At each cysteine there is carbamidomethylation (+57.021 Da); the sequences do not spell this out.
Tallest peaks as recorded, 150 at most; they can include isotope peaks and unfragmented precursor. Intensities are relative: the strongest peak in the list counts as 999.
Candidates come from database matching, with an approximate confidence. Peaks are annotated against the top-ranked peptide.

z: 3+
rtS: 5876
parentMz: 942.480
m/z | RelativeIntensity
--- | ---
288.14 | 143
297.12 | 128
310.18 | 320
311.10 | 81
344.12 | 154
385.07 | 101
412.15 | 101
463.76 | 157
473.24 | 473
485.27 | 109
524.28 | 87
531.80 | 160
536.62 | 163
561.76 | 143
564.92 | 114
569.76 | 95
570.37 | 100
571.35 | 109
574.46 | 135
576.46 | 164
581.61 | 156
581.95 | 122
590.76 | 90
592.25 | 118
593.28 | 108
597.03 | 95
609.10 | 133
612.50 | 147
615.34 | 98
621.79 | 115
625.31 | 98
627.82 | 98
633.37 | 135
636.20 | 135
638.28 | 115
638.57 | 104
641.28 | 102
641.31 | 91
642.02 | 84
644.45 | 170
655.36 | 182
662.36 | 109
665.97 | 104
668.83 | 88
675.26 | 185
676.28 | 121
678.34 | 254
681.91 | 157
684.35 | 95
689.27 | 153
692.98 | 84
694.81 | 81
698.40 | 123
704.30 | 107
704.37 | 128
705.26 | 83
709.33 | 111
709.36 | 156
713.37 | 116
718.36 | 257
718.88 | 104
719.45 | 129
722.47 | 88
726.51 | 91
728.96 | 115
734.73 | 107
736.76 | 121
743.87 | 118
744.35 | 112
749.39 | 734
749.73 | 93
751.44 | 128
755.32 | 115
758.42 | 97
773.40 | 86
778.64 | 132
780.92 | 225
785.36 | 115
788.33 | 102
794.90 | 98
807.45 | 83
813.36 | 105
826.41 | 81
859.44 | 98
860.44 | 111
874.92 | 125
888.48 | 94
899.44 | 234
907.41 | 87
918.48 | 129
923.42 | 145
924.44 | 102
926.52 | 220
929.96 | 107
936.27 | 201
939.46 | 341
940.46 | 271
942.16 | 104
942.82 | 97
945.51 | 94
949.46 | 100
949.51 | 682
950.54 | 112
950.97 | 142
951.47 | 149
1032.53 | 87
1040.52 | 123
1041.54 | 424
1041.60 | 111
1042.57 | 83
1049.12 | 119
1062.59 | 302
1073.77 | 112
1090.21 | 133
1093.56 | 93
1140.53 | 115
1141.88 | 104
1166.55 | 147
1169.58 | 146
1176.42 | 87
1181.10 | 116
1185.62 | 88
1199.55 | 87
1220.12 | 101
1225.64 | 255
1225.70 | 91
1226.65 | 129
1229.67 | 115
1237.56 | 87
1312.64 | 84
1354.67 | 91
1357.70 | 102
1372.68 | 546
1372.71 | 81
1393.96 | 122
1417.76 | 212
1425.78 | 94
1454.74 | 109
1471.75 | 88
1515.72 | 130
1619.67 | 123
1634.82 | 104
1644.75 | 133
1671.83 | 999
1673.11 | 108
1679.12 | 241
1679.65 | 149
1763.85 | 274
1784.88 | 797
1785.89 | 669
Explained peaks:
- 310.18: y(2)
- 463.76: b(8)++
- 473.24: y(3)
- 531.80: y(8)++
- 668.83: b(12)-H2O++
- 678.34: y(10)-NH3++
- 718.36: b(13)-H2O++
- 718.88: b(13)-NH3++
- 749.39: y(5)
- 926.52: b(8)
- 929.96: b(16)-H2O++
- 949.51: y(7)
- 1041.54: b(9)
- 1062.59: y(8)
- 1169.58: y(19)-H2O++
- 1225.64: y(9)
- 1226.65: y(9) iso1
- 1354.67: b(12)
- 1372.68: y(10)
- 1454.74: y(11)-NH3
- 1471.75: y(11)
- 1763.85: b(15)
- 1784.88: y(14)
- 1785.89: y(14) iso1
Suggested sequence: IDKLVEDLDPDTVM(+15.99)YLISYIYYK, probability 0.90
Modified residues: oxidation on M14 | Molecular formula: C132H201N25O41S | Monoisotopic mass: 2824.4133 Da | Share of listed intensity explained: 31% | Cleavages seen: 10 of 22

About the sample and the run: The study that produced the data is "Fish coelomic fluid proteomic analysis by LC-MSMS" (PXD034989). The digest was prepared with trypsin. MS instrument: timsTOF Pro.